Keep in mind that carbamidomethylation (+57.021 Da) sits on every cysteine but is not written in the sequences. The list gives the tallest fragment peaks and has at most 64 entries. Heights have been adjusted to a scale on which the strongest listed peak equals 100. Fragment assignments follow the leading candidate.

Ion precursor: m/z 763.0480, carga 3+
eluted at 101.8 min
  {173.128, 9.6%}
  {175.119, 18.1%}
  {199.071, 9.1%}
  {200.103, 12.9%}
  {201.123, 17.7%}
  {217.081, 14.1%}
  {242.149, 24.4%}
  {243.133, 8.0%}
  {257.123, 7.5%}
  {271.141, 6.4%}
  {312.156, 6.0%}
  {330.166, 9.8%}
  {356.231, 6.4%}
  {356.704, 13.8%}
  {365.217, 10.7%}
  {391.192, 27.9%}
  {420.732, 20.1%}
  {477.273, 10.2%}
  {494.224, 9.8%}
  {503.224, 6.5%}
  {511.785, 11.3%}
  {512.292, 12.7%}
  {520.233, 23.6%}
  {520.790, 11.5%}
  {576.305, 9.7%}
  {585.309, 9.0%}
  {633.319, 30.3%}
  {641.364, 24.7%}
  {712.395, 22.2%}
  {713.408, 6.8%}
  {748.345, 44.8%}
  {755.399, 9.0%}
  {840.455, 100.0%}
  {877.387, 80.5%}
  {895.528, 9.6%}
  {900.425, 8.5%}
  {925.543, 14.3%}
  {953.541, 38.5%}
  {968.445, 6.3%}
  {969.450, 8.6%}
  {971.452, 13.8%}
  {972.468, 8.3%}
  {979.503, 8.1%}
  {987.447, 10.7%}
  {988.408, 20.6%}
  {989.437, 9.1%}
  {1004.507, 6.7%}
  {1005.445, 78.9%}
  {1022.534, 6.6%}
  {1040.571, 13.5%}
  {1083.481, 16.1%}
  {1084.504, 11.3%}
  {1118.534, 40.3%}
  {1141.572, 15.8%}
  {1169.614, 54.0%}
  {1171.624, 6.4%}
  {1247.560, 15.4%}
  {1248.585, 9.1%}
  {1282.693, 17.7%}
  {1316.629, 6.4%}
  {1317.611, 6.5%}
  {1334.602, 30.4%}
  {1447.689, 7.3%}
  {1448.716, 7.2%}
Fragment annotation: 175.12 [y1 +R], 391.19 [y3 +SE], 520.23 [y4 +E], 633.32 [y5 +L], 748.35 [y6 +D], 877.39 [y7 +E], 1005.45 [y8 +Q], 503.22 [y8²⁺], 1118.53 [y9 +L], 1247.56 [y10 +E], 1334.60 [y11 +S], 1447.69 [y12 +I], 641.36 [b5], 712.40 [b6 +A], 356.70 [b6²⁺], 840.46 [b7 +Q], 420.73 [b7²⁺], 953.54 [b8 +I], 477.27 [b8²⁺], 1040.57 [b9 +S], 520.79 [b9²⁺], 1169.61 [b10 +E], 585.31 [b10²⁺], 1282.69 [b11 +L], 987.45 [y8-H2O], 988.41 [y8-NH3], 494.22 [y8-H2O²⁺], 511.79 [b9-H2O²⁺], 576.31 [b10-H2O²⁺], 925.54 [a8], 173.13 [int IS-CO], 199.07 [int SE-H2O], 200.10 [int AQ], 201.12 [int IS], 217.08 [int SE], 242.15 [int QI], 243.13 [int EL], 312.16 [int ISE-H2O], 330.17 [int ISE]
Putative IDs:
#1 IRELEAQISELQEDLESER 0.99
Modified residues: none | Theoretical neutral mass: 2286.1339 Da | Mass error: -5.1 ppm | Intensity explained: 81% | Backbone bonds with an ion: 13 of 18 | Precursor neutral mass: 2286.122 Da | Residues whose order the peaks leave open: I1-E5, S17-E18

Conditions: Sample organism: Cricetulus griseus. Experimental condition: strain: CHO-K1 (monoclonal antibody producing); material: cells; medium: SFM-II; treatment: temperature shift to 31 °C. Digestion: trypsin. Instrument: Orbitrap Eclipse (fragmentation by HCD).